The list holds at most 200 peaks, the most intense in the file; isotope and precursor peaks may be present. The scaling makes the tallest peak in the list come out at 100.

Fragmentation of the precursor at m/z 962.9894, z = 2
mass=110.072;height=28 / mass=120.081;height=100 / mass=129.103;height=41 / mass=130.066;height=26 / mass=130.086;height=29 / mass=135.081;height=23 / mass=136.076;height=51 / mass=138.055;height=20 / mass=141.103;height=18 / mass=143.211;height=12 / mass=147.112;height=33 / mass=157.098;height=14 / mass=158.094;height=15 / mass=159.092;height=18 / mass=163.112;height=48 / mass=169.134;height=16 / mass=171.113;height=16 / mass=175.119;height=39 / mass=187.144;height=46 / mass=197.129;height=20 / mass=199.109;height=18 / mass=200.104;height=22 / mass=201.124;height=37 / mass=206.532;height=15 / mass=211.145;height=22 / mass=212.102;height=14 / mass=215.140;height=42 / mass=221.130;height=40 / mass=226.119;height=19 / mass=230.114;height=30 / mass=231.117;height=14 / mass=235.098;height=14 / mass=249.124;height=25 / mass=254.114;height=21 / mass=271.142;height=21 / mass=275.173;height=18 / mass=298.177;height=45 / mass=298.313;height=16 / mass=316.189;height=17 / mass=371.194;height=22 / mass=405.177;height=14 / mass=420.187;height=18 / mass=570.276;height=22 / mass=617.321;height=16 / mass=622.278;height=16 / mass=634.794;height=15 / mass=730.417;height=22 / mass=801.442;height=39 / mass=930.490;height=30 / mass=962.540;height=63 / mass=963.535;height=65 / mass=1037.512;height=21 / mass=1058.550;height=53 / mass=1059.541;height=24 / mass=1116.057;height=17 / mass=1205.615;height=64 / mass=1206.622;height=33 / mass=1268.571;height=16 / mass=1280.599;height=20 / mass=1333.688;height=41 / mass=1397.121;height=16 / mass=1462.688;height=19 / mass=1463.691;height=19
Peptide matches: {"TITFEQFQEALEELAR": 0.99}
Modified residues: none
Formula: C86H133N21O29
Theoretical neutral mass: 1923.9578 Da
Bond coverage: 11 of 15
From protein: Tubulin polymerization promoting protein (TPPP, G1SIX4)
Observed mass: 1923.964 Da
Order taken from the database: T1-I2, E12-A15
Fragment matches:
y1: 175.119
y5: 617.321
y6: 730.417
y7: 801.442
y8: 930.490
y9: 1058.550
y10: 1205.615
y11: 1333.688
y12: 1462.688
b2: 215.140
b3: 316.189
y1-NH3: 158.094
b2-H2O: 197.129
b3-H2O: 298.177
a2: 187.144
int(FEQ): 405.177
imm F: 120.081
y10 isotope: 1206.622
y12 isotope: 1463.691

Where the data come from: In terms of species, the sample is from Oryctolagus cuniculus. Sample conditions: material: brain-derived extracellular vesicles. The proteins had been digested by trypsin. The experiment used Orbitrap Exploris 240 as its mass spectrometer.